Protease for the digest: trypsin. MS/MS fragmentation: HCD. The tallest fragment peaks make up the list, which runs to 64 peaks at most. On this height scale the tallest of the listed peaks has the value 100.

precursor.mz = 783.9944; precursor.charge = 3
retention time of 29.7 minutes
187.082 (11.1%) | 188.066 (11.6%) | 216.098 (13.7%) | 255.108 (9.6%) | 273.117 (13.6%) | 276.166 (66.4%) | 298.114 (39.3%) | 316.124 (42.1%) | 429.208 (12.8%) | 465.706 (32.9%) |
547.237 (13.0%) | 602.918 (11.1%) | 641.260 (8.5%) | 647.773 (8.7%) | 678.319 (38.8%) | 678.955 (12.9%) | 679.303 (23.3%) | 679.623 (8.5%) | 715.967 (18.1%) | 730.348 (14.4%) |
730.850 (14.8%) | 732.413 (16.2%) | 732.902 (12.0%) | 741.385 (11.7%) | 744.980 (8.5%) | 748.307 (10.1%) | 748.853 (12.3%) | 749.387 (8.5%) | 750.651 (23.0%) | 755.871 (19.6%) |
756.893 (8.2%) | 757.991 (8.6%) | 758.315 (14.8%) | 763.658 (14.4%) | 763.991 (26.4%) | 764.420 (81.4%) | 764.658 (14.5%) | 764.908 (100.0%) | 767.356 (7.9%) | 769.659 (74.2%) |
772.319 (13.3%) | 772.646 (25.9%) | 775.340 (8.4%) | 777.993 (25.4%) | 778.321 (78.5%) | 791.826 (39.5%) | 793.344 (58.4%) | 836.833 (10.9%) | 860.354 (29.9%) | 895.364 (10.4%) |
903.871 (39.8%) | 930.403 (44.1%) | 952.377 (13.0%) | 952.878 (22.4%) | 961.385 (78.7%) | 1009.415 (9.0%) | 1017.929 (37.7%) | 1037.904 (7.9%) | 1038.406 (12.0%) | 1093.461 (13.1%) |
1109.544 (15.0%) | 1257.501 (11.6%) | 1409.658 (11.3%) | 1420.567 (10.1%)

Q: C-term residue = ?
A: Arginine, symbol R.

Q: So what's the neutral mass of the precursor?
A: 2348.961 Da. Working: subtract the proton mass 1.00728 from the m/z, then multiply by 3.

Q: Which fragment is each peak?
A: 961.385 y16²⁺, 778.321 parent-NH3³⁺, 276.166 y2, 793.344 y6, 930.403 y7, 316.124 b3, 903.871 y15²⁺, 791.826 y13²⁺, 298.114 b3-H2O, 678.319 y5, 1017.929 y17²⁺, 465.706 y7²⁺, 860.354 y14²⁺, 777.993 parent-H2O³⁺, 750.651 y19³⁺, 952.878 y16-NH3²⁺, 216.098 SQ internal, 1093.461 y8, 952.377 y16-H2O²⁺, 547.237 y8²⁺, 678.955 y17³⁺, 429.208 b4, 1038.406 b18²⁺ M+1, 1257.501 b12, 188.066 b2, 836.833 b15²⁺, 895.364 y15-NH3²⁺, 1420.567 b13, 748.307 y12²⁺, 1009.415 y17-NH3²⁺, 647.773 y10²⁺, 775.340 y6-H2O, 1037.904 b18²⁺

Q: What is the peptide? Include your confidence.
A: (+43.01)-GSQIDSHSSNSNYHDSWETR
Confidence: firm